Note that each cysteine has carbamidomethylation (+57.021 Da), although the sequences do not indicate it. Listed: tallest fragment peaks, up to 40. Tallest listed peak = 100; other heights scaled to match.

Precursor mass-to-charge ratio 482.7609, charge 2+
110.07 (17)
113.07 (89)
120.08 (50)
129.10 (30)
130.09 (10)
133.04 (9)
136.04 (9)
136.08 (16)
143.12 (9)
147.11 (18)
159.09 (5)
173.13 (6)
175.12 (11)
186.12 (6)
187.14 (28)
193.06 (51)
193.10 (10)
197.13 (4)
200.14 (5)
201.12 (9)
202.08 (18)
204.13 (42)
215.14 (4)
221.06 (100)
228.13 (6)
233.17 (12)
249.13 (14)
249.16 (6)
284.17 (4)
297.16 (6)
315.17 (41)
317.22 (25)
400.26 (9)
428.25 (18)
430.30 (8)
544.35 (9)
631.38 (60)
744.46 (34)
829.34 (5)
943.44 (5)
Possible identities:
  GM(+31.99)ISNLLGK: 0.85
  something else: 0.15
Precursor mass error: +1.4 ppm | Cleavages seen: 7 of 8 | Protein match: Plasminogen activator inhibitor 1 (SERPINE1, P05121) | Protein's organism: Homo sapiens | Precursor neutral mass: 963.507 Da | Order not fixed by the main ion series: G1-M2
Fragment matches: {"147.11": "y1", "204.13": "y2", "317.22": "y3", "430.30": "y4", "544.35": "y5", "631.38": "y6", "744.46": "y7", "221.06": "b2", "129.10": "y1-H2O", "130.09": "y1-NH3", "186.12": "y2-H2O", "193.06": "a2", "173.13": "int(IS-CO)", "200.14": "int(NL-CO)", "201.12": "int(IS)", "202.08": "int(SN)", "228.13": "int(NL)", "297.16": "int(ISN-H2O)", "315.17": "int(ISN)", "428.25": "int(ISNL)"}

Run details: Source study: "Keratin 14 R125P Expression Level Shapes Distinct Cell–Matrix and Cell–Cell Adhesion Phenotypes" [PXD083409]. The analysed material came from Homo sapiens. The proteins had been digested by trypsin. Spectra from Q Exactive HF.